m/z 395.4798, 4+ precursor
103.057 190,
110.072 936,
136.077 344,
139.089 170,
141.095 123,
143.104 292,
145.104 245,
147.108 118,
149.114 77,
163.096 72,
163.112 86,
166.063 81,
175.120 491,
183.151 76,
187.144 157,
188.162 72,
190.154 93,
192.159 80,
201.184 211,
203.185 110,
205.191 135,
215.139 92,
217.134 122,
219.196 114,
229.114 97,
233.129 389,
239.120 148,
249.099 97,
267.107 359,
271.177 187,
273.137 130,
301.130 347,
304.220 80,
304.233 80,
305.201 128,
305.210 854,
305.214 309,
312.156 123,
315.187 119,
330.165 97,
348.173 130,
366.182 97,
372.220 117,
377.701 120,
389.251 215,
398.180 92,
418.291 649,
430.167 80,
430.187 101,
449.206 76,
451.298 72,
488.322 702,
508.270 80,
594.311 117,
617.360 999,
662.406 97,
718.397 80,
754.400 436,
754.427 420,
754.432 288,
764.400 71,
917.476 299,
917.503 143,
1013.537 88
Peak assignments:
y1 175.120
y3 389.251
y4 488.322
y5 617.360
y6 754.427
y7 917.476
b1 418.291
b3 662.406
y2-17 271.177
y3-17 372.220
internal TI-28 187.144
internal TI 215.139
internal HE-18 249.099
internal HE 267.107
internal YH-28 273.137
internal YH 301.130
internal EVT-18 312.156
internal EVT 330.165
internal PYH 398.180
imm. H 110.072
imm. Y 136.077
cleaved tag 305.214
First choice: [+304.2054]-IFPYHEVTIR [90%]
PTMs: an iTRAQ 8-plex tag on the N-terminus
Molecular formula: C68[13C]7H115N18[15N]O18
Precursor mass error: +1.8 ppm
Bonds covered: 7 of 9
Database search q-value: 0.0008
From protein: Glycogen debranching enzyme (AGL, A0ABI7YP35)
Protein positions: 1306-1315
Organism: Felis catus
Neutral mass: 1577.890 Da

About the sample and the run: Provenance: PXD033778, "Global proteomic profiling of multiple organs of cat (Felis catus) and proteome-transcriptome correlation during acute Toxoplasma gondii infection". The sample originates from Felis catus. Sample details: time: 7 days post-infection. Protease for the digest: trypsin. Mass spectrometer: TripleTOF 5600.